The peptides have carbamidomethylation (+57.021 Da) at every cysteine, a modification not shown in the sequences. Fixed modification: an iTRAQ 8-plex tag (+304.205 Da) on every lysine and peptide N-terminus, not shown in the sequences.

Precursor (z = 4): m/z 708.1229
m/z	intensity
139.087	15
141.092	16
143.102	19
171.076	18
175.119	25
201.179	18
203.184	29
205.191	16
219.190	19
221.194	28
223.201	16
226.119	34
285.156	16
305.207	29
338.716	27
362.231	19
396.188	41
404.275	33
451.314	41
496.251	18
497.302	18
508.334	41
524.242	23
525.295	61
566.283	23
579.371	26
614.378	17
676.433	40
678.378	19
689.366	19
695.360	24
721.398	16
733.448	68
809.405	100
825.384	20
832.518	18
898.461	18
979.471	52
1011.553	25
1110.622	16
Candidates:
  GYP[Oxidation]GNP[Oxidation]GPAGAAGAP[Oxidation]GPQGAVGPAGK | 0.35
  something else | 0.65
What each peak is:
809.405 → b_5
733.448 → y_5
525.295 → b_2
979.471 → b_7
508.334 → y_2
451.314 → y_1
396.188 → internal P[Oxidation]GPQ
676.433 → y_4
226.119 → internal PQ
338.716 → y_4++
579.371 → y_3
695.360 → b_4
524.242 → internal P[Oxidation]GPQGA
678.378 → y_12++
362.231 → b_1
171.076 → internal P[Oxidation]G
497.302 → a_2
832.518 → y_6
285.156 → internal GAVG

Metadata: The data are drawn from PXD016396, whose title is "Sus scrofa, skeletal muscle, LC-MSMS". The material is from Sus scrofa domesticus. Conditions of this sample: run type: fraction series; strain: Duroc x Landrace x Large White crossbred; material: longissimus dorsi skeletal muscle; multiplexed diets: control (1.31% lysine), lysine deficiency (0.83% lysine), lysine rescue, pooled reference; fraction: 14. Enzyme used for proteolysis: trypsin. Spectra were recorded on Orbitrap Fusion using HCD fragmentation.